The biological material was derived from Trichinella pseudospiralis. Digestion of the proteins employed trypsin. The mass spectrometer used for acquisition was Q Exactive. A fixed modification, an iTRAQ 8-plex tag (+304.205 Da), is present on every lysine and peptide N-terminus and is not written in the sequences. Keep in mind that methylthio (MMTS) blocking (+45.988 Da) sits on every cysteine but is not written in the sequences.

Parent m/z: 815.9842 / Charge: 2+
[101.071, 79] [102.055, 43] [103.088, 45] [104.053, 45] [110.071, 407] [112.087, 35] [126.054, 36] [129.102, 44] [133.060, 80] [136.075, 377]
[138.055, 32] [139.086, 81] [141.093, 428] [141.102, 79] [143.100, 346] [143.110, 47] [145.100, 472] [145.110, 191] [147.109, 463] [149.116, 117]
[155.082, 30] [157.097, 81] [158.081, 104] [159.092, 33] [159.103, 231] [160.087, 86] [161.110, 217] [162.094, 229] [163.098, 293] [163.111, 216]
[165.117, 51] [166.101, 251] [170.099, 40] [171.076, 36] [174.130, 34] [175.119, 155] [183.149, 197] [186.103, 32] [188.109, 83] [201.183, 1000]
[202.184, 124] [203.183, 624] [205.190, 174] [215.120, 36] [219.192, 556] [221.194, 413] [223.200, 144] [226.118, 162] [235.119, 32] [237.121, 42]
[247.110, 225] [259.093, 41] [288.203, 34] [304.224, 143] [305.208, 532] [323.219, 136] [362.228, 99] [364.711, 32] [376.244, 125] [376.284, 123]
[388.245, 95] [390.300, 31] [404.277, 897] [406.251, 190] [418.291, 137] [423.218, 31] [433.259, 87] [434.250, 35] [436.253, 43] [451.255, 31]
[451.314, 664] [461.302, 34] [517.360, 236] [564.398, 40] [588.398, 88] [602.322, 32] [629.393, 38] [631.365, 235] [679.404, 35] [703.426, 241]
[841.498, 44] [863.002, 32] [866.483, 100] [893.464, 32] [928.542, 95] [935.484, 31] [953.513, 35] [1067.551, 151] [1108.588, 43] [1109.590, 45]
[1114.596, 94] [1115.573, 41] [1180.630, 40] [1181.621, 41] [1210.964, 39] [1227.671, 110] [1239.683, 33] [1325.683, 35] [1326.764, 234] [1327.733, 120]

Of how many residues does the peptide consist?
A total of 9 residues.

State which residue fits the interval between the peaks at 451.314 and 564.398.
With a residue mass of 113.084, leucine or isoleucine (L/I) matches the gap of 113.084.

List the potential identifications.
  VLADYSNIK (confidence 0.99)

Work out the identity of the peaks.
451.314,y1
564.398,y2
928.542,y5
1114.596,y7
1227.671,y8
404.277,b1
517.360,b2
588.398,b3
703.426,b4
866.483,b5
953.513,b6
1067.551,b7
1180.630,b8
376.284,a1
136.075,Y immonium
305.208,intact tag

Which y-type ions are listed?
y1, y2, y5, y7 and y8.

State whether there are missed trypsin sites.
None present.